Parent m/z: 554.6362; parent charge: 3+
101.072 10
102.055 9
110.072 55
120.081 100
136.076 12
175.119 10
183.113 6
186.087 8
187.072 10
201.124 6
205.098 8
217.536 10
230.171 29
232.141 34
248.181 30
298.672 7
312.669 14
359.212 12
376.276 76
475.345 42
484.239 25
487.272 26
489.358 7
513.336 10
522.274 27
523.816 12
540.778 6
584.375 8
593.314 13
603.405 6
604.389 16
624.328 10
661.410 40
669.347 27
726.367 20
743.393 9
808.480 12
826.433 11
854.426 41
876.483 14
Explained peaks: 376.276: y1; 475.345: y2; 604.389: y3; 661.410: y4; 808.480: y5; 359.212: b1; 522.274: b2; 669.347: b3; 726.367: b4; 854.426: b5; 826.433: a5; 186.087: int(GQ); 187.072: int(GE); 205.098: int(FG); 101.072: Q immonium; 102.055: E immonium; 120.081: F immonium; 136.076: Y immonium; 230.171: whole tag
Match: (+229.16)-EYFGQFGEVK(+229.16)
Match confidence: high
Modified residues: a TMT 6/10/11-plex tag on the N-terminus and a TMT 6/10/11-plex tag on K10
Theoretical neutral mass: 1660.8867 Da
Explained intensity: 62%
Backbone bonds with an ion: 9 of 9
Organism: Rattus norvegicus

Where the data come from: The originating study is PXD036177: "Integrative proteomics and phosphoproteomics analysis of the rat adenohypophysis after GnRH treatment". Sample origin: Rattus norvegicus. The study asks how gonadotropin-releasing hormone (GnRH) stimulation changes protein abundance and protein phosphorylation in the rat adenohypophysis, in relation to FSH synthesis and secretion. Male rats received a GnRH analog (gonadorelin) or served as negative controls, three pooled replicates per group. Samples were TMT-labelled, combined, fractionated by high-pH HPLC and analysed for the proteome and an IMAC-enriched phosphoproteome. Experimental condition: material: adenohypophysis; multiplexed conditions: negative control and GnRH (gonadorelin) treated. The proteins had been digested by trypsin. Instrument = Q Exactive HF; fragmentation = HCD.